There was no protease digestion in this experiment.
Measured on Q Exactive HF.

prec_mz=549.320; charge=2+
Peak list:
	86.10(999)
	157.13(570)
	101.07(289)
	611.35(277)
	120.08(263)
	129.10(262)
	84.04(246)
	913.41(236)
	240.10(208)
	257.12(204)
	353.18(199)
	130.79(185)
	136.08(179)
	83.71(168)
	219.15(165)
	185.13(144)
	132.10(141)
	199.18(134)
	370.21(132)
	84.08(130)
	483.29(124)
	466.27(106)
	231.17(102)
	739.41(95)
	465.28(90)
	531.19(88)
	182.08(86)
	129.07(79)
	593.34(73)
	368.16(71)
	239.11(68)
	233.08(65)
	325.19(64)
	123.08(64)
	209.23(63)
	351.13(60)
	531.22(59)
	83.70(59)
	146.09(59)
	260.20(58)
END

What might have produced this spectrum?
QQILQQQVL
Probability correct: 99%

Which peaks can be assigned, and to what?
86.10 Imm-L/I; 101.07 a1; 611.35 b5; 84.04 Imm-Q-NH3; 240.10 b2-NH3; 257.12 b2; 353.18 b3-NH3; 132.10 y1; 370.21 b3; 483.29 b4; 466.27 b4-NH3; 231.17 y2; 739.41 b6; 465.28 b4-H2O; 593.34 b5-H2O; 239.11 b2-H2O

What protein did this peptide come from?
Forkhead box protein P1 (FOXP1, Q9H334), residues 113 to 121 (shared; other genes: 1).

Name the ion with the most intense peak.
The signal at m/z 86.10 corresponds to Imm-L/I, namely the immonium ion of leucine or isoleucine.